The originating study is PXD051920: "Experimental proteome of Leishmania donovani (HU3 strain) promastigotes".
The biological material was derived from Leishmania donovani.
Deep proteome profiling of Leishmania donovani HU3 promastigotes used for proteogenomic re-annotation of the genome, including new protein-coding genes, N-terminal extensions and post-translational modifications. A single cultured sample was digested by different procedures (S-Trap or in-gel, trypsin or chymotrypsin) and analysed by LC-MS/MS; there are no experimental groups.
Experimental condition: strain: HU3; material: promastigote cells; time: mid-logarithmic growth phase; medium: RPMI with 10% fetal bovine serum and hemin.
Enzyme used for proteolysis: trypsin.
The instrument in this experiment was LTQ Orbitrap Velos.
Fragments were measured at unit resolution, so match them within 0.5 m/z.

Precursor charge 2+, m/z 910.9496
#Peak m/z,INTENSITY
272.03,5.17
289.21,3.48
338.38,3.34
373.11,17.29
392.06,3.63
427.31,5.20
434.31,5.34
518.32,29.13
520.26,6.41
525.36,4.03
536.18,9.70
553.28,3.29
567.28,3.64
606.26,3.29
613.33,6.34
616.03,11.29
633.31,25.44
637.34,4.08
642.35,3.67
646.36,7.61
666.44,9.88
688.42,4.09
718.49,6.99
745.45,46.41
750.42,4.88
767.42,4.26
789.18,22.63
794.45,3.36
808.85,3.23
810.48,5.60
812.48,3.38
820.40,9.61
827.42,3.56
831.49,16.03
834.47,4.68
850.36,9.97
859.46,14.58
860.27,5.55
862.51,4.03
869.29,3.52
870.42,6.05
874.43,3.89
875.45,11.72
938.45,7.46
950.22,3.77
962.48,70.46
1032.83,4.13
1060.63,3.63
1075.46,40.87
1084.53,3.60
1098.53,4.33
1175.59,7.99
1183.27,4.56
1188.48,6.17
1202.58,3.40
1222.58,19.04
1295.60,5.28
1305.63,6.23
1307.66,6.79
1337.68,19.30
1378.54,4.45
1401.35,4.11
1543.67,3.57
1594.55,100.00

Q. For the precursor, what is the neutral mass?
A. 1819.885 Da; that is (m/z − 1.00728) times 2.

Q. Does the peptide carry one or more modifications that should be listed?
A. Yes, specifically carbamidomethylation on C4 and carbamidomethylation on C9.

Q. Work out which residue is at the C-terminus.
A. Arginine (R).

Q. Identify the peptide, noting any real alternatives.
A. IIPC[Carbamidomethyl]DFIGC[Carbamidomethyl]VQTQNR, almost certain, 99%

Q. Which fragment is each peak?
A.
- 1594.55: y13
- 962.48: y8
- 745.45: y6
- 1075.46: y9
- 518.32: y4
- 1337.68: y11
- 1222.58: y10
- 831.49: a7
- 859.46: b7
- 1175.59: b10
- 646.36: y5
- 718.49: a6
- 860.27: b7+i
- 289.21: y2

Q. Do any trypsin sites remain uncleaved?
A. Zero.

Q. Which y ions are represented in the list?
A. y2, y4, y5, y6, y8, y9, y10, y11 and y13.

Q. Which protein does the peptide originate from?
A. Glucose-6-phosphate isomerase (pgi, Q3C164), residues 453 to 467.